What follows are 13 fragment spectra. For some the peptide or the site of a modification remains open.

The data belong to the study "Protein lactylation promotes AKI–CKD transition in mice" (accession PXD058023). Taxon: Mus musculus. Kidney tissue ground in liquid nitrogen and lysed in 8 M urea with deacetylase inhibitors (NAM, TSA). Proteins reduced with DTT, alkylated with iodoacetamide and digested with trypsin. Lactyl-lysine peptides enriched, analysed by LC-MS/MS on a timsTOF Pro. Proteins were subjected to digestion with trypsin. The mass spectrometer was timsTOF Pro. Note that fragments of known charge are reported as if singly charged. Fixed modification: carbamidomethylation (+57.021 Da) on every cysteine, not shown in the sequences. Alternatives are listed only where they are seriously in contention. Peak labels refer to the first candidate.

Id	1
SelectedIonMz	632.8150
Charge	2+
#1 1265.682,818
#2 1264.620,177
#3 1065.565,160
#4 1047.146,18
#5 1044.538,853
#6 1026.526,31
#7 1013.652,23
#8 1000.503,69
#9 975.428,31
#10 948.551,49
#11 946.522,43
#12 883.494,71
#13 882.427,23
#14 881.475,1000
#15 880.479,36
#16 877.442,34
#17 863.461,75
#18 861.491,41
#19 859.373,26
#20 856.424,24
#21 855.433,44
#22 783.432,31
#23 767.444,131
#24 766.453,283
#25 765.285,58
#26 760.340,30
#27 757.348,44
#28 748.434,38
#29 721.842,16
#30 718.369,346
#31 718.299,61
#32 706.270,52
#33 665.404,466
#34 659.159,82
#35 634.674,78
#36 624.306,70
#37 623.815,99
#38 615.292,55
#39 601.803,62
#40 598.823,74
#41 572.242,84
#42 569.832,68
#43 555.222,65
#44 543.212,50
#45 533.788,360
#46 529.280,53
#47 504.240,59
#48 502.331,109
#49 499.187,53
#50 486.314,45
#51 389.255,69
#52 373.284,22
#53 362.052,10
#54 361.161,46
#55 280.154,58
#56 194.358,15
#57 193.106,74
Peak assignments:
389.255 y_2
499.187 b_4
543.212 internal YYDT
623.815 precursor-H2O++
624.306 precursor-NH3++
665.404 y_4
748.434 y_5-H2O
766.453 y_5
863.461 y_6-H2O
881.475 y_6
1026.526 y_7-H2O
1044.538 y_7
Peptide candidates:
#1 GYYDTYLK(hib)R (confidence 0.90)
Modified residues: hydroxyisobutyrylation on K8
Calculated monoisotopic mass: 1263.6136 Da

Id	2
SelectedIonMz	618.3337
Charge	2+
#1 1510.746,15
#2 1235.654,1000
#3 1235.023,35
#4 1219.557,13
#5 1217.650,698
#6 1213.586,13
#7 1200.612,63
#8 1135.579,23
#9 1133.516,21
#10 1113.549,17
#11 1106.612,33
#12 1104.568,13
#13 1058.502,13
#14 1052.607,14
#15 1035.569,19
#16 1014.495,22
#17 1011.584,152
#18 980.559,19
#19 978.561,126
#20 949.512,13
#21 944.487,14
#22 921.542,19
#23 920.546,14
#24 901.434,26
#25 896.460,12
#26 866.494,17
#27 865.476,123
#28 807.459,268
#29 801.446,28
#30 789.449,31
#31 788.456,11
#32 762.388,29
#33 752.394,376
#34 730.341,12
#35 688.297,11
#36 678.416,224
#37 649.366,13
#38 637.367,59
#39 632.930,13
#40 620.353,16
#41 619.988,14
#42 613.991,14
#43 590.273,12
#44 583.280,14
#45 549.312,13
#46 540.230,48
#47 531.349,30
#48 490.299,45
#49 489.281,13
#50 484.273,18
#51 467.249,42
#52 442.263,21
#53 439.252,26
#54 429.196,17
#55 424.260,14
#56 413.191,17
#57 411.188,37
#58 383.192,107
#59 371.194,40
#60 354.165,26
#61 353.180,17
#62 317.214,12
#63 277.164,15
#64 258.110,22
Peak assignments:
258.110 b_2
353.180 b_3-H2O
354.165 b_3-NH3
371.194 b_3
467.249 b_4-NH3
484.273 b_4
490.299 y_3
637.367 y_4
752.394 y_5
865.476 y_6
978.561 y_7
Peptide candidates:
#1 QELIDFK(hib)TR (confidence 0.90)
Modified residues: hydroxyisobutyrylation on K7
Calculated monoisotopic mass: 1234.6558 Da
Protein's organism: Mus musculus

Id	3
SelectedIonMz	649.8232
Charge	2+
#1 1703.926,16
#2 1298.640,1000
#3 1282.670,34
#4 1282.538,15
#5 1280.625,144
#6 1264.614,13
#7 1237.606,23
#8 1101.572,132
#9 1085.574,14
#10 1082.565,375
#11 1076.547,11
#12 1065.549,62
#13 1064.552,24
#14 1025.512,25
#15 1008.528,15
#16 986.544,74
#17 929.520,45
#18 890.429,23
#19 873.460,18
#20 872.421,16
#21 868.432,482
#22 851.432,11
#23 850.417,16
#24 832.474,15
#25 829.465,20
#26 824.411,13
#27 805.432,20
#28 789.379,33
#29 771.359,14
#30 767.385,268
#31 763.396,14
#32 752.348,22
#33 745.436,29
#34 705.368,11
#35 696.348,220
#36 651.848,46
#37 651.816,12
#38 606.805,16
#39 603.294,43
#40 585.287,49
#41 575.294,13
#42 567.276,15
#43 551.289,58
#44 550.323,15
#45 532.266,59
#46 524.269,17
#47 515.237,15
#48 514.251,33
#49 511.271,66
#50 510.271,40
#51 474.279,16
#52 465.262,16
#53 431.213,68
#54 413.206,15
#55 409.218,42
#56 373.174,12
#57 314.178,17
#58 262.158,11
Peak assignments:
409.218 y_3
413.206 b_3-H2O
431.213 b_3
510.271 y_4
514.251 b_4-H2O
515.237 b_4-NH3
532.266 b_4
585.287 b_5-H2O
603.294 b_5
696.348 y_5
767.385 y_6
771.359 b_6-H2O
789.379 b_6
850.417 y_7-H2O
868.432 y_7
872.421 b_7-H2O
890.429 b_7
1064.552 y_8-H2O
1065.549 y_8-NH3
1082.565 y_8
1298.640 precursor
Peptide candidates:
#1 SEK(hib)TAWTFSR (confidence 0.90)
Modified residues: hydroxyisobutyrylation on K3
Calculated monoisotopic mass: 1297.6303 Da
Protein's organism: Mus musculus

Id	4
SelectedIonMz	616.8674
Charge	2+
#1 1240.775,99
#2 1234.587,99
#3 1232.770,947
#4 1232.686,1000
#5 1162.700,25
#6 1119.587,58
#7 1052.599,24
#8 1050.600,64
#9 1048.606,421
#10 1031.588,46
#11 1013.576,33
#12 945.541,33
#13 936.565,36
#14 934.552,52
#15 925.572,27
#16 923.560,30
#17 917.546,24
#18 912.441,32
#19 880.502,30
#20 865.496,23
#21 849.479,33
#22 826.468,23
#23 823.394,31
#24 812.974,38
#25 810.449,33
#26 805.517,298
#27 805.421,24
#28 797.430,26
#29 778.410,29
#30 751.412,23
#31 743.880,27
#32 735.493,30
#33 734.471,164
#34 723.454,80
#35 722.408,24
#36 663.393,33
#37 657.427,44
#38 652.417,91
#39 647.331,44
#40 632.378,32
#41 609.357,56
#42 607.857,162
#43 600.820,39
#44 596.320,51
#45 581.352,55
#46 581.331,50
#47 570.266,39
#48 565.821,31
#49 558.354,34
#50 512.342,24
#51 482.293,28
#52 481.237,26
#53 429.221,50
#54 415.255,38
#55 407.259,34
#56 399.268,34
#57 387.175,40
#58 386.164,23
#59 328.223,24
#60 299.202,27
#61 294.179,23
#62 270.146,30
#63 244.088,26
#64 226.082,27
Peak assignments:
294.179 y_2
407.259 y_3
481.237 b_5-H2O
512.342 internal ALK(hib)L
581.352 y_9++
607.857 precursor-H2O++
734.471 y_5
805.517 y_6
826.468 b_7
917.546 y_7-NH3
934.552 y_7
1031.588 y_8-NH3
1048.606 y_8
Peptide candidates:
#1 ALNEALK(hib)LFK (confidence 0.90)
Modified residues: hydroxyisobutyrylation on K7
Calculated monoisotopic mass: 1231.7176 Da
Protein's organism: Mus musculus

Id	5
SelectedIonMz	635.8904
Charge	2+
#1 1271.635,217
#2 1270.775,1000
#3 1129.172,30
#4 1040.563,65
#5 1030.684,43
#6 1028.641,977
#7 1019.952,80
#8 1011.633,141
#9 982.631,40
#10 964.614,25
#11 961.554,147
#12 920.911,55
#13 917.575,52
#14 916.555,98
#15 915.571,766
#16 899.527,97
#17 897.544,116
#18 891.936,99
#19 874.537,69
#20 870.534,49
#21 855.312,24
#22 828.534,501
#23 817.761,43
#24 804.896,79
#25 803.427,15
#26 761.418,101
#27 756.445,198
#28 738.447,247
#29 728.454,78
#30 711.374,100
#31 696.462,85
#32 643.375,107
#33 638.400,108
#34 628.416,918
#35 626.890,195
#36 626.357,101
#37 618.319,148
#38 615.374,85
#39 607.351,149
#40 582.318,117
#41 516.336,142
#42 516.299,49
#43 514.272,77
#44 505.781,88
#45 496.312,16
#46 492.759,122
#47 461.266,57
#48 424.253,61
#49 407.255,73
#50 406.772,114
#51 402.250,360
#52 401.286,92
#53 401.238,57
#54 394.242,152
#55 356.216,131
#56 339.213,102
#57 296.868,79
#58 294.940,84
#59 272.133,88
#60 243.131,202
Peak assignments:
243.131 b_2
272.133 y_2-NH3
356.216 b_3
401.238 internal ISK(lac)
402.250 y_3
615.374 a_5
626.890 precursor-H2O++
628.416 y_5
643.375 b_5
728.454 a_6
738.447 b_6-H2O
756.445 b_6
828.534 y_6
897.544 y_7-H2O
915.571 y_7
964.614 b_8-H2O
982.631 b_8
1011.633 y_8-NH3
1028.641 y_8
1270.775 precursor
Peptide candidates:
#1 ELISK(lac)ILLNR (confidence 0.90)
Modified residues: lactylation on K5
Calculated monoisotopic mass: 1269.7656 Da
Protein's organism: Mus musculus

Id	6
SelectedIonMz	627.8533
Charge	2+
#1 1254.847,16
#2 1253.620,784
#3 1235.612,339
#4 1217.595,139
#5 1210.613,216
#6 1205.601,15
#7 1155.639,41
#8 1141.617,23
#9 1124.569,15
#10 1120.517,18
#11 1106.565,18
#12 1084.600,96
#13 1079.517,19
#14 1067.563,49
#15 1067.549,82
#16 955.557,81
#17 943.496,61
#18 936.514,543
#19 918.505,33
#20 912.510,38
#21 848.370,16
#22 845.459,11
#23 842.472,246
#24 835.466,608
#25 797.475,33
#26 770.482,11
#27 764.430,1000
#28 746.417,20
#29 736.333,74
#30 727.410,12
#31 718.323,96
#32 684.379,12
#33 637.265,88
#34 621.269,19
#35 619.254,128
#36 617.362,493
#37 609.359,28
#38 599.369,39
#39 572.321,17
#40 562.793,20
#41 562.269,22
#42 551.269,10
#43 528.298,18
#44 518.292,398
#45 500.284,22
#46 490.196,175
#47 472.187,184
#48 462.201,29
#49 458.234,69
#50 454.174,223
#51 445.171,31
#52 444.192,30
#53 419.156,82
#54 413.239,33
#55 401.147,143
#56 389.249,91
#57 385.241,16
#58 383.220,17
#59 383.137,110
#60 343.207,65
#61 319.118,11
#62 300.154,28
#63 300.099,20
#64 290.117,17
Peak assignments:
300.154 b_3
343.207 y_3
385.241 a_4
413.239 b_4
458.234 y_4
609.359 b_5-H2O
797.475 b_7
842.472 y_7
912.510 b_8
955.557 y_8
1067.563 y_9-NH3
1084.600 y_9
1155.639 y_10
Peptide candidates:
#1 VAELK(hib)GLDPAR (confidence 0.40)

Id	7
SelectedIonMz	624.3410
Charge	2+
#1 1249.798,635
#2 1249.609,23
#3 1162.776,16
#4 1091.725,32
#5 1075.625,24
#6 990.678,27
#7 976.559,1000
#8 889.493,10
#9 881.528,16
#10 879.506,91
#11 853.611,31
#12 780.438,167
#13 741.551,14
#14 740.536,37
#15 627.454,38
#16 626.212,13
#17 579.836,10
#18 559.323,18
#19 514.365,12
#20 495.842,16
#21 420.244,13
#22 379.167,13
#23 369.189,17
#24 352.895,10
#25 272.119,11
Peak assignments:
780.438 y_5
879.506 y_6
976.559 y_7
1075.625 y_8
Peptide candidates:
#1 DGVPVFK(hib)FPR (confidence 0.40)

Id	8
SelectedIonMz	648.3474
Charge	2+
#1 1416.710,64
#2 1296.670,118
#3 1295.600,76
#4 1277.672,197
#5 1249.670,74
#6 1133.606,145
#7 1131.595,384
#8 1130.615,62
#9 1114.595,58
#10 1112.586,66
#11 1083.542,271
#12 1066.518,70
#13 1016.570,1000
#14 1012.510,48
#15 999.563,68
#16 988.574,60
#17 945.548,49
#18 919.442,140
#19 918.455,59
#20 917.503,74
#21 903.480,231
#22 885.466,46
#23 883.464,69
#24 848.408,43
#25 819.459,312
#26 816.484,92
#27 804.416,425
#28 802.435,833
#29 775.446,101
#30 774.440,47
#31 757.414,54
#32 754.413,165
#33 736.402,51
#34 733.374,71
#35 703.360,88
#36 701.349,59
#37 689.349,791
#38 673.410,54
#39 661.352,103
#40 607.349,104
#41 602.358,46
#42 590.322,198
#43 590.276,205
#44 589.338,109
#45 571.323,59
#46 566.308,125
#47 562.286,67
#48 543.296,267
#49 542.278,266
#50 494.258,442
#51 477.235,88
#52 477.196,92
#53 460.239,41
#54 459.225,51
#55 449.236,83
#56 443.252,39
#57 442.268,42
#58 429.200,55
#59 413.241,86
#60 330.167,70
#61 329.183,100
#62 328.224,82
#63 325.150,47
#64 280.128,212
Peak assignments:
280.128 y_2
328.224 internal LK(hib)
329.183 internal K(hib)N
413.241 b_4
429.200 internal VAEE
442.268 internal LK(hib)N
477.235 y_3-NH3
494.258 y_3
542.278 b_5
589.338 y_4-H2O
590.322 y_4-NH3
607.349 y_4
689.349 b_6
754.413 y_5
774.440 a_7
802.435 b_7
883.464 y_6
988.574 a_8
1012.510 y_7
1016.570 b_8
1066.518 y_8-NH3
1083.542 y_8
1112.586 b_9-H2O
1130.615 b_9
Peptide candidates:
#1 IVAEEFLK(hib)NF (confidence 0.90)
Modified residues: hydroxyisobutyrylation on K8
Calculated monoisotopic mass: 1294.6809 Da
Protein's organism: Mus musculus

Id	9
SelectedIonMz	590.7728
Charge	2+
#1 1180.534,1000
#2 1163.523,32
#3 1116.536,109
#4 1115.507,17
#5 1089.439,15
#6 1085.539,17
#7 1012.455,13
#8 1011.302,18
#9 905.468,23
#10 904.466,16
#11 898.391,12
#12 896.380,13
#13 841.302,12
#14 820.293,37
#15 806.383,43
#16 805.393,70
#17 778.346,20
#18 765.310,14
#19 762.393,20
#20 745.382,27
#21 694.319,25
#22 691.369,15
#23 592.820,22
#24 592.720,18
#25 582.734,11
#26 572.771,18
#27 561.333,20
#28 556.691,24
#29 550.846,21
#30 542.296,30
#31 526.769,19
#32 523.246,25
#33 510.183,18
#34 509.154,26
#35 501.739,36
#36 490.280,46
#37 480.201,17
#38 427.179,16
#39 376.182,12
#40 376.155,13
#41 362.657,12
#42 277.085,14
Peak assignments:
277.085 b_2
376.155 b_3
427.179 b_4-CH4SO
490.280 y_3
561.333 y_4
805.393 y_6
820.293 b_7
904.466 y_7
1180.534 precursor
Peptide candidates:
#1 M(ox)EVDEAEK(hib)K (confidence 0.30)
#2 M(ox)EVDEAEKK(hib) (confidence 0.10)
Same sequence; the site is what is uncertain.

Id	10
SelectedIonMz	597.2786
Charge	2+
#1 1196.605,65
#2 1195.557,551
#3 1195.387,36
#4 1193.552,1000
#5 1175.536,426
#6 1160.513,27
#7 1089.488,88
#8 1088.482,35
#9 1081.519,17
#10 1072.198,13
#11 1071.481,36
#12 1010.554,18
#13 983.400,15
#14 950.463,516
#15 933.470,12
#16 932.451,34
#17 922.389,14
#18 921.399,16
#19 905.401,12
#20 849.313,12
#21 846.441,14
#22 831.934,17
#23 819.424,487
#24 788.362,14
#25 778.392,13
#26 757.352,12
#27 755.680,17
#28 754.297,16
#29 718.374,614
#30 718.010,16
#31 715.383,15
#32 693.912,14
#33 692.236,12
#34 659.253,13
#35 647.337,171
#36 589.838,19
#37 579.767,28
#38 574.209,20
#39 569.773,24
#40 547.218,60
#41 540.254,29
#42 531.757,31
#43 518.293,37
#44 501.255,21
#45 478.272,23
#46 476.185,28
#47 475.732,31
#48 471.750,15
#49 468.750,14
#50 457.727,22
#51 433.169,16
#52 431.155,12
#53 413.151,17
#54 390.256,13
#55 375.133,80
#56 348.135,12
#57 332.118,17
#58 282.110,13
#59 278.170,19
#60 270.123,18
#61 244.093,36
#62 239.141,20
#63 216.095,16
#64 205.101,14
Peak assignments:
216.095 a_2
244.093 b_2
375.133 b_3
475.732 y_7++
476.185 b_4
518.293 y_3
540.254 y_8++
547.218 b_5
647.337 y_4
718.374 y_5
819.424 y_6
932.451 y_7-H2O
950.463 y_7
1193.552 precursor
Peptide candidates:
#1 NEMTAEEK(hib)R (confidence 0.85)
Modified residues: hydroxyisobutyrylation on K8
Calculated monoisotopic mass: 1192.5394 Da

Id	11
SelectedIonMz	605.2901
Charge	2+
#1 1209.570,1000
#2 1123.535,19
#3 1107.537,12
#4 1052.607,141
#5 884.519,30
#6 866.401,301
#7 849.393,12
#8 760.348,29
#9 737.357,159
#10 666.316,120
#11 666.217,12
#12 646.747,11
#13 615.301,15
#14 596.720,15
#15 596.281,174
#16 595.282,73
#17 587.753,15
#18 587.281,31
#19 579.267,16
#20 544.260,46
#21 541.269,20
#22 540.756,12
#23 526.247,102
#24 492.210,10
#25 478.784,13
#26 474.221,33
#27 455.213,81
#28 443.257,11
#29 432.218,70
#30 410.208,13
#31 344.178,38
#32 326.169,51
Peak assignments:
326.169 b_2-H2O
344.178 b_2
432.218 y_3
455.213 b_3-H2O
492.210 internal AYQE
526.247 b_4-H2O
544.260 b_4
595.282 y_4
596.281 precursor-H2O++
615.301 b_5
666.316 y_5
737.357 y_6
760.348 b_6-H2O
866.401 y_7
1209.570 precursor
Peptide candidates:
#1 EK(hib)EAAYQER (confidence 0.90)
Modified residues: hydroxyisobutyrylation on K2
Calculated monoisotopic mass: 1208.5673 Da
Protein's organism: Mus musculus

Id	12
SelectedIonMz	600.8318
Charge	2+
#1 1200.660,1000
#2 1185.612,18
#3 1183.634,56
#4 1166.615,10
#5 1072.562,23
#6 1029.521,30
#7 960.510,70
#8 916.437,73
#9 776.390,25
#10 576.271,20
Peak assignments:
776.390 y_6
1200.660 precursor
Peptide candidates:
#1 K(hib)PLEKEGWK (confidence 0.30)

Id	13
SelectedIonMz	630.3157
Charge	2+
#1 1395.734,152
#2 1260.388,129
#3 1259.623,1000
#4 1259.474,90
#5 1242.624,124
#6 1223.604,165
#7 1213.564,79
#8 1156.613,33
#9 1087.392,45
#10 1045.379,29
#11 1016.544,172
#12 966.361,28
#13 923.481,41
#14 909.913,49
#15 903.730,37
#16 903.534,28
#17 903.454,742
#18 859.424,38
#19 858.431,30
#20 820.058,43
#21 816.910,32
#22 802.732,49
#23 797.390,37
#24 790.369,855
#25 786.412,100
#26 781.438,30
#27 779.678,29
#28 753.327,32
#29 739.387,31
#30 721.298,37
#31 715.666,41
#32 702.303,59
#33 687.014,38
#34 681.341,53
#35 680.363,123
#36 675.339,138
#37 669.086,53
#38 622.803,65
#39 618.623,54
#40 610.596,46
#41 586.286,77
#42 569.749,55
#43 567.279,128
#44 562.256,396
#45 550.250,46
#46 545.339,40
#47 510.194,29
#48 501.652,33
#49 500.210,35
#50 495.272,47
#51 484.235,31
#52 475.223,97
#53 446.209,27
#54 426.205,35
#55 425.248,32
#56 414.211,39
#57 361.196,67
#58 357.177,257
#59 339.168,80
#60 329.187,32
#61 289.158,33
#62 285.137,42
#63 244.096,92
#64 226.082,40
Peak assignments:
226.082 b_2-H2O
244.096 b_2
289.158 y_2
329.187 a_3
339.168 b_3-H2O
357.177 b_3
475.223 y_4
562.256 y_5
567.279 b_5-H2O
675.339 y_6
680.363 b_6-H2O
681.341 b_6-NH3
790.369 y_7
903.454 y_8
1016.544 y_9
1259.623 precursor
Peptide candidates:
#1 ENIIDLSN(deam)ANR (confidence 0.75)
#2 ENIIDLSNAN(deam)R (confidence 0.20)
Same sequence; the site is what is uncertain.